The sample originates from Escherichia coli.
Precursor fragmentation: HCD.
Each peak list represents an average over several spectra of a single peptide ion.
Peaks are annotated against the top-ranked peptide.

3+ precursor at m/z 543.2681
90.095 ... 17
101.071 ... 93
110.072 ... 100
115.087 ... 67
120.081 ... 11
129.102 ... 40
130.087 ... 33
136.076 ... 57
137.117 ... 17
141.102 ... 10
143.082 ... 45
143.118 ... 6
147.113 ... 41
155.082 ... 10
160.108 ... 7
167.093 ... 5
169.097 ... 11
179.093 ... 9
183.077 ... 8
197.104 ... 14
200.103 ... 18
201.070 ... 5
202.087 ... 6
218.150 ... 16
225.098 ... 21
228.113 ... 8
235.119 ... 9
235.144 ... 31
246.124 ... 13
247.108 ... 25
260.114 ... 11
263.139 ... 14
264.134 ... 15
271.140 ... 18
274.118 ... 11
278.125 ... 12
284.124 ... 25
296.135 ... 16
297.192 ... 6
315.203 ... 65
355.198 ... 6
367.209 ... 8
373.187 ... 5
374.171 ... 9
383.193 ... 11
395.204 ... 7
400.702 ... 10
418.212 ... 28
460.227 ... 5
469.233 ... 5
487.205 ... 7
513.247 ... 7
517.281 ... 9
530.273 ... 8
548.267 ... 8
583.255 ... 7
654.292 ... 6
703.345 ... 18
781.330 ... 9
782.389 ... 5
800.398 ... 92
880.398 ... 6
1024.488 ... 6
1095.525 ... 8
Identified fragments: y1 +K = 147.113, y2 +A = 218.150, y3 +P = 315.203, y4 +C = 418.212, y5 +V = 517.281, y7 +GE = 703.345, y8 +P = 800.398, y8(2+) = 400.702, y9(2+) +H = 469.233, y10 +S = 1024.488, y11 +A = 1095.525, y11(2+) = 548.267, b2 +AA = 143.082, b3 +Q = 271.140, y1-H2O = 129.102, y1-NH3 = 130.087, y3-H2O = 297.192, y8-H2O = 782.389, y9-H2O(2+) = 460.227, a2 = 115.087, int PA-CO = 141.102, int PG = 155.082, int PA = 169.097, int SH-CO = 197.104, int AQ = 200.103, int CP = 201.070, int SH = 225.098, int HP = 235.119, int YV-CO = 235.144, int YV = 263.139, int ASH-H2O = 278.125, int PGE = 284.124, int ASH = 296.135, int PGEV = 383.193, int VASH = 395.204, int PGEVCP = 583.255, immonium Q = 101.071, immonium H = 110.072, immonium Y = 136.076
Likeliest peptide: AAQYVASHPGEVCPAK (almost certain, 99%)
Modified residues: none
Formula: C71H110N20O22S
Calculated monoisotopic mass: 1626.7824 Da
Bond coverage: 12 of 15
Species: Escherichia coli
Order taken from the database: Y4-V5, G10-E11